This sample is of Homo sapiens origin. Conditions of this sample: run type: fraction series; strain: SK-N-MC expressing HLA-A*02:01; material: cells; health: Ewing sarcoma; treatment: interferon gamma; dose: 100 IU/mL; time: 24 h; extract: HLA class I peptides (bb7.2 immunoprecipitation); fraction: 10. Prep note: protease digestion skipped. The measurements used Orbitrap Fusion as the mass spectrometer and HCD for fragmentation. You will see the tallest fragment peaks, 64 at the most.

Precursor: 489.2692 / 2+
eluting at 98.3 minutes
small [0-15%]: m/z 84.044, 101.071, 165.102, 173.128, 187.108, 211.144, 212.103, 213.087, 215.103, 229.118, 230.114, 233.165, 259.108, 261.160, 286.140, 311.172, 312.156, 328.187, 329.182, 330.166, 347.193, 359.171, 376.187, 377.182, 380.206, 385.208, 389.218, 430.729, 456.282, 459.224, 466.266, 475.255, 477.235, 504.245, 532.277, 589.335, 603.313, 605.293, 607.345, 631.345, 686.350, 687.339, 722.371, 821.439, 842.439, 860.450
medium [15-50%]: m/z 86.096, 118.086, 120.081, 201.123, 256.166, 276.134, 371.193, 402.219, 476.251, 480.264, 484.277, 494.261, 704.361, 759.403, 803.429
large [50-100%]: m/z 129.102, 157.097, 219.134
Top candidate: GVVDIFQTV
Conf.: 0.99
Other candidates: none
PTMs: none | Elemental formula: C45H72N10O14 | Calculated monoisotopic mass: 976.5229 Da | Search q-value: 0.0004 | Stretches of unproven order: G1-V2
Peak labels:
118.086  y1
219.134  y2
347.193  y3
494.261  y4
607.345  y5
722.371  y6
821.439  y7
157.097  b2
256.166  b3
371.193  b4
484.277  b5
631.345  b6
759.403  b7
860.450  b8
201.123  y2-H2O
329.182  y3-H2O
330.166  y3-NH3
476.251  y4-H2O
477.235  y4-NH3
589.335  y5-H2O
704.361  y6-H2O
803.429  y7-H2O
466.266  b5-H2O
842.439  b8-H2O
129.102  a2
456.282  a5
480.264  p-H2O^2
187.108  VD-CO internal
212.103  QT-H2O internal
215.103  VD internal
229.118  DI internal
230.114  QT internal
233.165  IF-CO internal
261.160  IF internal
276.134  FQ internal
328.187  VDI internal
359.171  FQT-H2O internal
376.187  DIF internal
377.182  FQT internal
389.218  IFQ internal
475.255  VDIF internal
504.245  DIFQ internal
84.044  Imm-Q-NH3
86.096  Imm-L/I
101.071  Imm-Q
120.081  Imm-F